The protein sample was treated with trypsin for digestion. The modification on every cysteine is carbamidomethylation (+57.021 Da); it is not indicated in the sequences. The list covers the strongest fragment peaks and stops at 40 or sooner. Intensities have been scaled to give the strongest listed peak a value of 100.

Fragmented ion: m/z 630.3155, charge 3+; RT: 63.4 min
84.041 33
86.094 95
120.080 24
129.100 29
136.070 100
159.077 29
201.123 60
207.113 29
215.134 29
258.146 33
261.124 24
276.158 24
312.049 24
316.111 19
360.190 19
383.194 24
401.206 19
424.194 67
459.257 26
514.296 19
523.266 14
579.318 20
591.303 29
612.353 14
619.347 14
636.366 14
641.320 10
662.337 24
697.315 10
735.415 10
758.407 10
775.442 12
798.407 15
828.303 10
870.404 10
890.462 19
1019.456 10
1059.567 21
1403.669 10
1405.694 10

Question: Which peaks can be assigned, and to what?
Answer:
86.09	L/I immonium
424.19	b3
258.15	y2-H2O
591.30	y5
129.10	y1-H2O
459.26	y4-NH3
261.12	b2
276.16	y2
662.34	y6
316.11	internal AED
360.19	b3-CH4SO
890.46	y8
523.27	b4
636.37	b5
775.44	y7
735.42	b6-CH4SO
758.41	y7-NH3
1019.46	y9

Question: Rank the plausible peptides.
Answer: M(ox)LYVIYAEDIADSLEK
Match confidence: 0.99
Other contenders: -

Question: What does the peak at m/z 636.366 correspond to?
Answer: The signal at m/z 636.366 is annotated b5: the first 5 residues (MLYVI), charge 1+.

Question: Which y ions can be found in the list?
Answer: y2, y5, y6, y7, y8 and y9.

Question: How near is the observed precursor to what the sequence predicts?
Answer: The calculated m/z comes out at 630.3131, for an error of +3.7 ppm.